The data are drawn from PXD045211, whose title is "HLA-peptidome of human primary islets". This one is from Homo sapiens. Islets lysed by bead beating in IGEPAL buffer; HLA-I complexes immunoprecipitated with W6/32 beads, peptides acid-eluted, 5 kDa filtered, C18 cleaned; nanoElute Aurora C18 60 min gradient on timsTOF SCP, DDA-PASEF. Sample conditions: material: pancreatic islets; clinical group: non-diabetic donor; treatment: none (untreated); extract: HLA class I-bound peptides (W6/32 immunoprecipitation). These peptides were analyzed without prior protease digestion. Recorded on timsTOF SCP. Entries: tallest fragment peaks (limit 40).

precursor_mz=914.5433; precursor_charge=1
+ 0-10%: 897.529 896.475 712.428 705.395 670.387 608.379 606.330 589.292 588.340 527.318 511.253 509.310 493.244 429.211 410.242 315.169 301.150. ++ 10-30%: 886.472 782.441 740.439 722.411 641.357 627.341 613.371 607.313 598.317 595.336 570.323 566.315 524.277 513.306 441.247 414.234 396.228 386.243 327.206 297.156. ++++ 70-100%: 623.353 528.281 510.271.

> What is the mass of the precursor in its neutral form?
913.536 Da, from (m/z − 1.00728) × 1.

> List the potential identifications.
NIVNSIVGV
Estimated confidence: 99%

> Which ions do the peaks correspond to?
588.340 (y6), 327.206 (b3), 441.247 (b4), 528.281 (b5), 641.357 (b6), 740.439 (b7), 570.323 (y6-H2O), 670.387 (y7-NH3), 510.271 (b5-H2O), 511.253 (b5-NH3), 623.353 (b6-H2O), 722.411 (b7-H2O), 613.371 (a6), 897.529 (precursor-NH3), 297.156 (int NSI-H2O), 301.150 (int VNS), 315.169 (int NSI), 414.234 (int IVNS)

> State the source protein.
Solute carrier family 38 member 10 (SLC38A10, Q9HBR0), residues 14 to 22.

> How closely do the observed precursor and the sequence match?
Expected m/z 914.5306; deviation +13.9 ppm.

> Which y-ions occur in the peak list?
y6.